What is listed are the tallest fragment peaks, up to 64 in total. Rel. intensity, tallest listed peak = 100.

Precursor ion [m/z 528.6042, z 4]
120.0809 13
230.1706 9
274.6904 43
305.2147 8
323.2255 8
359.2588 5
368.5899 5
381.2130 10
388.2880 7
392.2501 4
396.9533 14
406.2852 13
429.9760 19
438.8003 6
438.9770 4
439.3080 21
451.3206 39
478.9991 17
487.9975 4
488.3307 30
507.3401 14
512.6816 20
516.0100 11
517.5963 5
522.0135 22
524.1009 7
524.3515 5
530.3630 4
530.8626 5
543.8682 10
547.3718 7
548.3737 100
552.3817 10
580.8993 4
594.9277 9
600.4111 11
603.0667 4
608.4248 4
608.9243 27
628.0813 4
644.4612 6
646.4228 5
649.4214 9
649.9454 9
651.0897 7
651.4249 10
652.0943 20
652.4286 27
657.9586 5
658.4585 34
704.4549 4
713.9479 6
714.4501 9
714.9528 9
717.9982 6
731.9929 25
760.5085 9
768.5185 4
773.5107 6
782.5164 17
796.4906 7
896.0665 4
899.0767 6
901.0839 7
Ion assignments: {"y1+ +K[+304.2071]": 451.3206, "y2+ +P": 548.3737, "y2++": 274.6904, "y3+ +T": 649.4214, "y4+ +F": 796.4906, "b4++": 552.3817, "b4+++": 368.5899, "b5++ +I": 608.9243, "b5+++": 406.2852, "b6++ +V": 658.4585, "b6+++": 439.3080, "b7++ +F": 731.9929, "b7+++": 488.3307, "b8++ +T": 782.5164, "b8+++": 522.0135, "y2-H2O+": 530.3630, "b2-NH3++": 438.8003, "b4-NH3++": 543.8682, "b5-NH3++": 600.4111, "b6-NH3++": 649.9454, "b8-H2O++": 773.5107, "prec-H2O++++": 524.1009, "prec-NH3++++": 524.3515, "immonium F": 120.0809, "tag ion": 305.2147}
Match: [+304.2071]-RK[+304.2071]PLIVFTPK[+304.2071]
Est. probability: 99%
Lower-ranked matches: none found
Modified residues: a TMTpro tag on the N-terminus, a TMTpro tag on K2 and a TMTpro tag on K10
Calculated mass: 2110.3812 Da
Error: +3.1 ppm
Residues whose order the peaks leave open: R1-L4

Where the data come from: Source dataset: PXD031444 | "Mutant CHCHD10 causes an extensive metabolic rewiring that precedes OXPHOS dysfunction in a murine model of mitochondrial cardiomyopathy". The material is from Mus musculus. Experimental condition: material: heart. The proteins were cleaved with trypsin. The instrument in this experiment was Orbitrap Fusion Lumos; ions were fragmented by HCD.